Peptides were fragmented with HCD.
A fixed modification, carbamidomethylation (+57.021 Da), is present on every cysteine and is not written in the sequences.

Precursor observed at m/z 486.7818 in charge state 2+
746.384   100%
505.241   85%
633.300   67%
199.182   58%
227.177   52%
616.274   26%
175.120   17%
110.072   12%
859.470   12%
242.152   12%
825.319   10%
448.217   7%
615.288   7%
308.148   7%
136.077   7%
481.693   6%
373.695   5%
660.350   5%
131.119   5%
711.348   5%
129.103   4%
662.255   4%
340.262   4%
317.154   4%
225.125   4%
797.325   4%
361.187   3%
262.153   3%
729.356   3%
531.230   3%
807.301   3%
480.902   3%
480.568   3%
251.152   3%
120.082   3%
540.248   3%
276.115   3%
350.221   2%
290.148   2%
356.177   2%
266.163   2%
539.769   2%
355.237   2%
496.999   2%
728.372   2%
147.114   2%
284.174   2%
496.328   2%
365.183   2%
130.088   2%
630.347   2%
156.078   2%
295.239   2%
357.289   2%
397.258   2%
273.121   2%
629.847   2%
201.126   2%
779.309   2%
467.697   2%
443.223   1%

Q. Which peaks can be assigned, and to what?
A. y1 (175.12); y2 (290.15); y3 (361.19); y4 (448.22); y5 (505.24); y6 (633.30); y6(2+) (317.15); y7 (746.38); y7(2+) (373.70); y8 (859.47); b2 (227.18); b3 (340.26); y2-17 (273.12); y6-18 (615.29); y6-17 (616.27); y6-18(2+) (308.15); y7-18 (728.37); y7-17 (729.36); y7-17(2+) (365.18); a2 (199.18); internal-LQ (242.15); internal-LLQ (355.24)

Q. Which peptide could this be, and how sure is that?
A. LLLQGSADR
Posterior probability: 0.99
Close rivals: -

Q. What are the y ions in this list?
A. y1, y2, y3, y4, y5, y6, y7 and y8.

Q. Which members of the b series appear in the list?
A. b2 and b3.

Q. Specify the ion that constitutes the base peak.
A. m/z 746.384 corresponds to y7, i.e. the last 7 residues (LQGSADR), charge 1+.

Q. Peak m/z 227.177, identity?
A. m/z: 227.177 | Ion: b2 | Description: the first 2 residues (LL), charge 1+